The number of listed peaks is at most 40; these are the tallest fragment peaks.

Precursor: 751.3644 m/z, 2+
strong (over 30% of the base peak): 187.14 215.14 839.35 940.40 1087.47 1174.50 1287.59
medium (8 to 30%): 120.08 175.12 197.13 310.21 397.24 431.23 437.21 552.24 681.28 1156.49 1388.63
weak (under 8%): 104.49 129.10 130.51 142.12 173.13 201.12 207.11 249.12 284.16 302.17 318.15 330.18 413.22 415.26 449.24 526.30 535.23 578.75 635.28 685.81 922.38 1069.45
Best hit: ITISFTSAEDFDR
Confidence in the match: 0.99
Next best: none
Precursor mass error: +3.1 ppm
Intensity explained: 92%
Backbone bonds with an ion: 10 of 12
From protein: ParB-like partition protein (Celly_0248, F0RH45)
Organism: Cellulophaga lytica
Precursor neutral mass: 1500.714 Da
Annotation:
mz,ion
175.12,y1
437.21,y3
552.24,y4
681.28,y5
839.35,y7
940.40,y8
1087.47,y9
1174.50,y10
1287.59,y11
1388.63,y12
215.14,b2
415.26,b4
922.38,y8-H2O
1069.45,y9-H2O
1156.49,y10-H2O
578.75,y10-H2O 2+
685.81,y12-H2O 2+
197.13,b2-H2O
310.21,b3-H2O
397.24,b4-H2O
187.14,a2
173.13,internal IS-CO
201.12,internal IS
249.12,internal FT
284.16,internal TIS-H2O
302.17,internal TIS
449.24,internal TISF
120.08,immonium F

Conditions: Species in the dataset: Cellulophaga lytica and Pseudosulfitobacter pseudonitzschiae. Recorded for this sample: material: cells from agar colonies; medium: RMAR agar (1.2% agar). Protease used: trypsin. MS2 spectra: HCD, acquired on Orbitrap Exploris 480.